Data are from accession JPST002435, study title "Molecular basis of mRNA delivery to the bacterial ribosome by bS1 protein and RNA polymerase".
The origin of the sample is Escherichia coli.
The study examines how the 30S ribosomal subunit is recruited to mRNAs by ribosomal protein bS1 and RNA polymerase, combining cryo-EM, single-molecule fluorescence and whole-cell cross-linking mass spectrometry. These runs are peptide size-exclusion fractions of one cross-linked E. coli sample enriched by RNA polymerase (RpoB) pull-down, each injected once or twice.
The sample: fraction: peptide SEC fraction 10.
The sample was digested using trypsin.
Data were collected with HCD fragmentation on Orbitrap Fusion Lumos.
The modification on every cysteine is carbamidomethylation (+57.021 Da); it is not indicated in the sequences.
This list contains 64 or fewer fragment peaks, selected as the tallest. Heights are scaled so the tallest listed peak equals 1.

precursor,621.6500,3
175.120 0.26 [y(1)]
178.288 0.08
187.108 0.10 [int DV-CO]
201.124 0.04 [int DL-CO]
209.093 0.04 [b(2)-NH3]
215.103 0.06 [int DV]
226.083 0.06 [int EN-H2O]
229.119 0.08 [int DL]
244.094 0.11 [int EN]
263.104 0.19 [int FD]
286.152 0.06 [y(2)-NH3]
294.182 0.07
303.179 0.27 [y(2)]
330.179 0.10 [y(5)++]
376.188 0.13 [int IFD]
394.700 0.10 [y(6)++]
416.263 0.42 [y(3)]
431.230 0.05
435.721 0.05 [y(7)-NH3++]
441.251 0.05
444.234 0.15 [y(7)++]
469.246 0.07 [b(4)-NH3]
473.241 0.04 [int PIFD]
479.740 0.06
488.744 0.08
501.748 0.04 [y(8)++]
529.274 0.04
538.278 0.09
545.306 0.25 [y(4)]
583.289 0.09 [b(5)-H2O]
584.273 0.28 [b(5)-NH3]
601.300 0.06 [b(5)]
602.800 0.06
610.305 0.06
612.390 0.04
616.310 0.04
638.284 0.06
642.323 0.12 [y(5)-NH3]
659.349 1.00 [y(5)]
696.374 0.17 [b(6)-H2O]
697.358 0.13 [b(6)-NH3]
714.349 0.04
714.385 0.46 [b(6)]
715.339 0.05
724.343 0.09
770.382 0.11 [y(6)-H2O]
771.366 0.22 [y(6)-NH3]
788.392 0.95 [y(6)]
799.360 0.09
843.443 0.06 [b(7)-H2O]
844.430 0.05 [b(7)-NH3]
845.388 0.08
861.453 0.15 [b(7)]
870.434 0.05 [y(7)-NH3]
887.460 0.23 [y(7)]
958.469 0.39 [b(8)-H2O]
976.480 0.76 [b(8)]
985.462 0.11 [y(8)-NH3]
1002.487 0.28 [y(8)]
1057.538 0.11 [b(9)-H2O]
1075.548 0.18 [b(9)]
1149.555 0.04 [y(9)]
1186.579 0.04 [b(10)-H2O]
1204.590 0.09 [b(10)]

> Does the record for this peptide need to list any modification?
No modifications to list.

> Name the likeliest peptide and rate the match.
QPIFDLFDVENEIQR (99%)

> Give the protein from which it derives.
Ribonuclease G (rng, P0A9J2), residues 264 to 278.